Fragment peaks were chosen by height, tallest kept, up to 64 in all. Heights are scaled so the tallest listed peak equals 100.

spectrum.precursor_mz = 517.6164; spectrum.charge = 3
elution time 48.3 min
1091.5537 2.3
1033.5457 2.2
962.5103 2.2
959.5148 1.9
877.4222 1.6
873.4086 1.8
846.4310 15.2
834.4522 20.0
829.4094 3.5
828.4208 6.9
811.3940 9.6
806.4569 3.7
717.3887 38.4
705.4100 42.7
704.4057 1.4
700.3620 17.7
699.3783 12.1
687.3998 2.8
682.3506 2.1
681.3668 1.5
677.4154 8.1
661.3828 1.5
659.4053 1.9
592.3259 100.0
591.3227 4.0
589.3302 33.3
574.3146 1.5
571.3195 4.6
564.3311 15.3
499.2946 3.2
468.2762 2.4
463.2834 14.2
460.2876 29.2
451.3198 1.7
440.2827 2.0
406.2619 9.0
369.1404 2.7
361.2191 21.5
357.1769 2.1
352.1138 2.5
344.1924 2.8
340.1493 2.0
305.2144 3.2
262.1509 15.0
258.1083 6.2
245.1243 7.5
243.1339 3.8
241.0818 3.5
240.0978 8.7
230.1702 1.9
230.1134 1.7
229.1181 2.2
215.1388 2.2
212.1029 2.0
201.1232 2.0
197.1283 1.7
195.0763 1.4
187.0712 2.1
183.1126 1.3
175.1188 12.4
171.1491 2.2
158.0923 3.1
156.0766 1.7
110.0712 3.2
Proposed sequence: [TMTpro]-TGELEQEVVSR (secure, 99%)
Modifications: a TMTpro tag on the N-terminus
Molecular formula: C59[13C]7H112N16[15N]2O24
Calculated mass: 1549.8272 Da
Mass error: +0.1 ppm
Intensity explained: 88%
Cleavages seen: 10 of 10
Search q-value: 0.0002
Organism: Rattus norvegicus
Identified fragments:
- y1-NH3, 158.0923
- y1, 175.1188
- int GE, 187.0712
- int EV-CO, 201.1232
- int EL-CO, 215.1388
- int EV, 229.1181
- int EQ-CO, 230.1134
- int EQ-H2O, 240.0978
- int EL, 243.1339
- y2-NH3, 245.1243
- int EQ, 258.1083
- y2, 262.1509
- cleaved tag, 305.2144
- y3-NH3, 344.1924
- int QEV, 357.1769
- y3, 361.2191
- b1, 406.2619
- y4, 460.2876
- b2, 463.2834
- a3, 564.3311
- y5-H2O, 571.3195
- b3-H2O, 574.3146
- y5, 589.3302
- b3, 592.3259
- a4, 677.4154
- b4-H2O, 687.3998
- y6-H2O, 699.3783
- y6-NH3, 700.3620
- b4, 705.4100
- y6, 717.3887
- a5, 806.4569
- y7-H2O, 828.4208
- y7-NH3, 829.4094
- b5, 834.4522
- y7, 846.4310
- y8, 959.5148
- b6, 962.5103
- b7, 1091.5537

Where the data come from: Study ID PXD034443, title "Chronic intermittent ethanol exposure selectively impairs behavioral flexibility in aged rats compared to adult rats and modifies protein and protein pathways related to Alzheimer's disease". Organism(s): Rattus norvegicus. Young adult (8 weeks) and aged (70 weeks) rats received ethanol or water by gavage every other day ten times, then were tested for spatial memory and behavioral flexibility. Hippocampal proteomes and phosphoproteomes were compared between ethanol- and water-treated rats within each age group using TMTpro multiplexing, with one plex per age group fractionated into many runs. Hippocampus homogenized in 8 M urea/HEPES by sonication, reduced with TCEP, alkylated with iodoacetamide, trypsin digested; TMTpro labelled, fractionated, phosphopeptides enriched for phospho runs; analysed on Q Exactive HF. Sample details: material: hippocampus; time: aged (70 weeks old at start); tmt mix: ethanol gavage and water gavage rats; fraction: 8. Digestion protease: trypsin. The mass spectrometer used for acquisition was Q Exactive HF.